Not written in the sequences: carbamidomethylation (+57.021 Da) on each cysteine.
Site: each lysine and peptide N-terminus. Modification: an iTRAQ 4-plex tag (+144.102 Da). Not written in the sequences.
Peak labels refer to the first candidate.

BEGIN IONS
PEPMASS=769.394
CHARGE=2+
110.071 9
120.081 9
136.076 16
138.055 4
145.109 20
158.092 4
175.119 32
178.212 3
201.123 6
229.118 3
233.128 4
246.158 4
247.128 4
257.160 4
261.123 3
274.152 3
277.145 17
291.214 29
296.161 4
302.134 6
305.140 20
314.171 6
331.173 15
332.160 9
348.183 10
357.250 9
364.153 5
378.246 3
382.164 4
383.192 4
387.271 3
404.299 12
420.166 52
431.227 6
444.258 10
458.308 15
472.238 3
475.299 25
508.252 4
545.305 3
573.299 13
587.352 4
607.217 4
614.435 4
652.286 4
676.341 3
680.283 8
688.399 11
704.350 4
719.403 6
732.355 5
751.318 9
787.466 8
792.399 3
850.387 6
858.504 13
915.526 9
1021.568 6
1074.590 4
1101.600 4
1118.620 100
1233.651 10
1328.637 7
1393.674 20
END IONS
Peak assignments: 291.21 = y1, 378.25 = y2, 475.30 = y3, 331.17 = b2, 444.26 = b3, 573.30 = b4, 545.31 = a4, 120.08 = imm(F), 145.11 = intact tag
Candidate: ADIEMPFDPSK
Conf.: 99%
Other contenders: none in contention
PTMs: only the fixed ones
Explained intensity: 19%
Cleavages seen: 6 of 10
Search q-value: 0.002
Observed mass: 1536.773 Da

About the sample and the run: The sample derives from Mus musculus. Experimental condition: material: sperm; itraq mix: Cmtm4 knockout and wild type. The proteins had been digested by trypsin. Measurements were performed with Q Exactive as the instrument.